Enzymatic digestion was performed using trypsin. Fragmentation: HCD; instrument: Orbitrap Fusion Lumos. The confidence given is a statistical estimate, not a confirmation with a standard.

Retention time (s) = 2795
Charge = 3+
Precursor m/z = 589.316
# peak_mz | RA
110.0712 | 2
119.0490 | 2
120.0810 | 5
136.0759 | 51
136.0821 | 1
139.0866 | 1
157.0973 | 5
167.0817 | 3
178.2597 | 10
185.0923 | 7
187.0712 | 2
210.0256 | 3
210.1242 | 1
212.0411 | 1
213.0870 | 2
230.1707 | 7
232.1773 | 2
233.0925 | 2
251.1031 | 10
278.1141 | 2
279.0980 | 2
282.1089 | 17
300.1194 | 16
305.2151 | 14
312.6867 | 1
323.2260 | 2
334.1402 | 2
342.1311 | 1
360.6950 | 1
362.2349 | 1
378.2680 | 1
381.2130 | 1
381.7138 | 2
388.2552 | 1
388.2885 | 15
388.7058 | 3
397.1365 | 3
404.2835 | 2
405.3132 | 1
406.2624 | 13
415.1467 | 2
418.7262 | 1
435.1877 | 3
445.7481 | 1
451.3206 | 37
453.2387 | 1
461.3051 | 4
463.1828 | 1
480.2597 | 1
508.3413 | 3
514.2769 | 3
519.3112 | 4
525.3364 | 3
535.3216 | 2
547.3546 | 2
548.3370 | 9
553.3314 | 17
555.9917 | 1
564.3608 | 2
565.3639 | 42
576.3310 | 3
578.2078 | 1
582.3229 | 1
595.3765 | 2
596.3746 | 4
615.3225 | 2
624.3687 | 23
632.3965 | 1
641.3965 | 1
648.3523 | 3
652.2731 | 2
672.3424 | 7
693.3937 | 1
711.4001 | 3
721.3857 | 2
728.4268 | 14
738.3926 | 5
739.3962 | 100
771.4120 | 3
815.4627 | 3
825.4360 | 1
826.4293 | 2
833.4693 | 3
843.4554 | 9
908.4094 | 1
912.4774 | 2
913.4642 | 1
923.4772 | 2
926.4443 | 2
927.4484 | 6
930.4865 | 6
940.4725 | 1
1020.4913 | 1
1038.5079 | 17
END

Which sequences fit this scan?
[TMTpro]-TFADPSDYNK[TMTpro] (confidence 99%)

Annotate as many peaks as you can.
120.0810 imm F; 136.0759 imm Y; 157.0973 int PS-CO; 167.0817 int PS-H2O; 185.0923 int PS; 187.0712 int AD; 213.0870 int DP; 251.1031 int DY-CO; 278.1141 int YN; 279.0980 int DY; 282.1089 int DPS-H2O; 300.1194 int DPS; 305.2151 cleaved tag; 334.1402 int FAD; 378.2680 a1; 406.2624 b1; 415.1467 int DPSD; 451.3206 y1; 463.1828 int PSDY; 514.2769 y6^2; 525.3364 a2; 535.3216 b2-H2O; 547.3546 y2-H2O; 548.3370 y2-NH3; 553.3314 b2; 565.3639 y2; 596.3746 a3; 624.3687 b3; 711.4001 y3-NH3; 721.3857 b4-H2O; 728.4268 y3; 739.3962 b4; 825.4360 y4-H2O; 826.4293 y4-NH3; 843.4554 y4; 912.4774 y5-H2O; 913.4642 y5-NH3; 923.4772 b6; 930.4865 y5; 1020.4913 b7-H2O; 1038.5079 b7